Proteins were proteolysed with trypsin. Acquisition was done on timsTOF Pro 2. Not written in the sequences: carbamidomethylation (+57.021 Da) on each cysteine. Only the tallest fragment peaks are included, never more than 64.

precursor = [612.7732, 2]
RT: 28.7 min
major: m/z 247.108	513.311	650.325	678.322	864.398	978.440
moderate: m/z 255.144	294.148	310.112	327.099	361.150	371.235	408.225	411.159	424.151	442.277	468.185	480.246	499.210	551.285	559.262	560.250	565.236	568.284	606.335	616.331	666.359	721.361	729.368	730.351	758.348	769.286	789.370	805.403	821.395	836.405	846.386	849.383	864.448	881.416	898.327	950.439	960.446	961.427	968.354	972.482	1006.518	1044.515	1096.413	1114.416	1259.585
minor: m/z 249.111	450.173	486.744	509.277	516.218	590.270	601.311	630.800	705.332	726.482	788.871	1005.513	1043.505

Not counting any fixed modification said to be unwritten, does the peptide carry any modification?
The answer is no.

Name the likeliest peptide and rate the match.
GDHTGPIWNPM
Chance of being right: 0.99

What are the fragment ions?
247.108 y2; 361.150 y3; 310.112 b3; 411.159 b4; 468.185 b5; 565.236 b6; 678.322 b7; 864.398 b8; 978.440 b9; 450.173 b5-H2O; 846.386 b8-H2O; 960.446 b9-H2O; 961.427 b9-NH3; 650.325 a7; 836.405 a8

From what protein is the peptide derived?
Peptidoglycan recognition protein 1 (Pglyrp1, O88593), residues 102 to 112.

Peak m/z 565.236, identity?
m/z 565.236 = b6; the first 6 residues (GDHTGP), charge 1+.

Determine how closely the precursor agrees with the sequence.
The theoretical value, m/z 612.7769, yields a relative error of -6.1 ppm.